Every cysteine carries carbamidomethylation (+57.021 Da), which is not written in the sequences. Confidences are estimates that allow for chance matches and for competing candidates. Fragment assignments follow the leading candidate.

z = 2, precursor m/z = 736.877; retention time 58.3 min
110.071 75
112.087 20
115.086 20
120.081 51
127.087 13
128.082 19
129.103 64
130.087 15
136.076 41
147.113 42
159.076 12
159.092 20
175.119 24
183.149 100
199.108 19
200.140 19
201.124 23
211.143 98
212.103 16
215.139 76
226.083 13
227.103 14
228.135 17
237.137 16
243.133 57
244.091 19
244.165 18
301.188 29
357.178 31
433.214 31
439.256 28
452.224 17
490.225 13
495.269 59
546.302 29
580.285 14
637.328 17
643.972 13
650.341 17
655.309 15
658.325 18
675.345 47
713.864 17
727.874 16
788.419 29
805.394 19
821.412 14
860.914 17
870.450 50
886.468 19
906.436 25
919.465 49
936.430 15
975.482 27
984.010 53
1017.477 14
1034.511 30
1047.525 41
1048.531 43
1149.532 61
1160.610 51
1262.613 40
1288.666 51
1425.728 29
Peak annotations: 147.113 is y1 +K, 495.269 is y4 +PNH, 658.325 is y5 +Y, 805.394 is y6 +F, 906.436 is y7 +T, 1034.511 is y8 +Q, 1149.532 is y9 +D, 1262.613 is y10 +I, 211.143 is b2 +PL, 439.256 is b4 +ID, 129.103 is y1-H2O, 130.087 is y1-NH3, 1017.477 is y8-NH3, 650.341 is b6-H2O, 655.309 is b11-NH3 2+, 183.149 is a2, 727.874 is precursor-H2O 2+, 357.178 is int IDQ, 110.071 is Imm-H, 120.081 is Imm-F, 136.076 is Imm-Y
Leading candidate: PLIDQTFYPNHK (firm)
Molecular formula: C69H101N17O19
Cleavages seen: 8 of 11
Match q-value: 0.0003

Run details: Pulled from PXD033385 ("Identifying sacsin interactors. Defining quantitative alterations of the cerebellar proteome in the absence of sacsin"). The study's record names Homo sapiens and Mus musculus. Conditions of this sample: strain: C57BL/6; material: cerebellum; genotype: Sacs knockout; extract: whole tissue lysate (8 M urea); method: Orbitrap Exploris 480. The peptides come from proteins digested with trypsin. Spectra were acquired by HCD fragmentation.